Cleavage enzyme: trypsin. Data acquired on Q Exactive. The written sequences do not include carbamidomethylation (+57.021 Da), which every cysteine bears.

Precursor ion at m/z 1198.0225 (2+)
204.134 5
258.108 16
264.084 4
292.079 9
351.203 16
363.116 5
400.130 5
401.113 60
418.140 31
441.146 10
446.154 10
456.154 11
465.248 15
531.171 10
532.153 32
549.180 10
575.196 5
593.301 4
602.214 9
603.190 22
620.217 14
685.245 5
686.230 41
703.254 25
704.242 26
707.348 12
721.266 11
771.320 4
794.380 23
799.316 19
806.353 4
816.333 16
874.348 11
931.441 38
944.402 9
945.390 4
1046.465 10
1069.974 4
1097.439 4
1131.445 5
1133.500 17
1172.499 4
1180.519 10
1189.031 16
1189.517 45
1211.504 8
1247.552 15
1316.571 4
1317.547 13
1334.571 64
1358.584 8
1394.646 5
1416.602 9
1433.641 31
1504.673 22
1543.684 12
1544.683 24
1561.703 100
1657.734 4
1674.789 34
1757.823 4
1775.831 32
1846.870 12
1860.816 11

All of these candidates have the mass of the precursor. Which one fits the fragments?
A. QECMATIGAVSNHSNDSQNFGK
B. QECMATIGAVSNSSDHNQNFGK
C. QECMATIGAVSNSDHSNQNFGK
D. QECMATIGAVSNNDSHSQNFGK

Answer: C

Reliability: 99%
Peak annotations:
204.134  y2
258.108  b2
264.084  internal-CM-CO
292.079  internal-CM
351.203  y3
363.116  internal-CMA
400.130  b3-H2O
401.113  b3-NH3
418.140  b3
465.248  y4
531.171  b4-H2O
532.153  b4-NH3
549.180  b4
593.301  y5
602.214  b5-H2O
603.190  b5-NH3
620.217  b5
703.254  b6-H2O
704.242  b6-NH3
707.348  y6
721.266  b6
794.380  y7
816.333  b7-H2O
874.348  b8-NH3
931.441  y8
944.402  b9-H2O
945.390  b9-NH3
1046.465  y9
1133.500  y10
1189.031  precursor-H2O++
1189.517  precursor-NH3++
1247.552  y11
1316.571  y12-H2O
1317.547  y12-NH3
1334.571  y12
1416.602  y13-NH3
1433.641  y13
1504.673  y14
1543.684  y15-H2O
1544.683  y15-NH3
1561.703  y15
1674.789  y16
1757.823  y17-H2O
1775.831  y17
1846.870  y18